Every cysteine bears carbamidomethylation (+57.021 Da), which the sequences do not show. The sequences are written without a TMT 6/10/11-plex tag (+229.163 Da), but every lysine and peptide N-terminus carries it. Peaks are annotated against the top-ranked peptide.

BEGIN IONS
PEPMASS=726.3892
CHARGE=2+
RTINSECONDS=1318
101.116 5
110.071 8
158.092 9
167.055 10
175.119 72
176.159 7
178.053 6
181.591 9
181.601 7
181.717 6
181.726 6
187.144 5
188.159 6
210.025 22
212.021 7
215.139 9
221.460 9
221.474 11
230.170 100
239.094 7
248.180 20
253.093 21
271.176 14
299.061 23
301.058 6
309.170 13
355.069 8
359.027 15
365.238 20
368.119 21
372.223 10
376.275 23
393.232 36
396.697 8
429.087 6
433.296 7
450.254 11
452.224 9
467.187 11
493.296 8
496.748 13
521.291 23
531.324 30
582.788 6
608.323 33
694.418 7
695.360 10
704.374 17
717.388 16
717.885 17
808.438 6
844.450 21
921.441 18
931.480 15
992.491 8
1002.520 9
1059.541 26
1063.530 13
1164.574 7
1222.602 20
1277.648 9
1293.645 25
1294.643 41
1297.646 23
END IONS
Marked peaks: 158.092: y1-NH3 | 175.119: y1 | 187.144: internal-TL-CO | 215.139: internal-TL | 230.170: whole tag | 271.176: y2-NH3 | 365.238: a1 | 372.223: y3-NH3 | 393.232: b1 | 450.254: b2 | 493.296: a3 | 521.291: b3 | 531.324: y5 | 608.323: b4 | 717.388: precursor-H2O(2+) | 717.885: precursor-H2O(2+) isotope | 844.450: y8 | 921.441: b7 | 931.480: y9 | 992.491: b8 | 1002.520: y10 | 1059.541: y11 | 1063.530: b9 | 1164.574: b10 | 1277.648: b11
Peptide candidates: {"YGASPSEAATLR": 0.99}
Modifications: only the fixed ones
Elemental formula: C60[13C]4H103N16[15N]O21
Backbone bonds with an ion: 9 of 11
Precursor neutral mass: 1450.764 Da
Order not fixed by the main ion series: P5-E7

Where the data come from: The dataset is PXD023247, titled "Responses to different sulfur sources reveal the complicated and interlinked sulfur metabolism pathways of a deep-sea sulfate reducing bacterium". organism=Oceanidesulfovibrio marinus. The sample: run type: fraction series; strain: CS1; material: cells. Enzymatic digestion was performed using trypsin. The spectra come from Q Exactive Plus, and fragmentation was by HCD.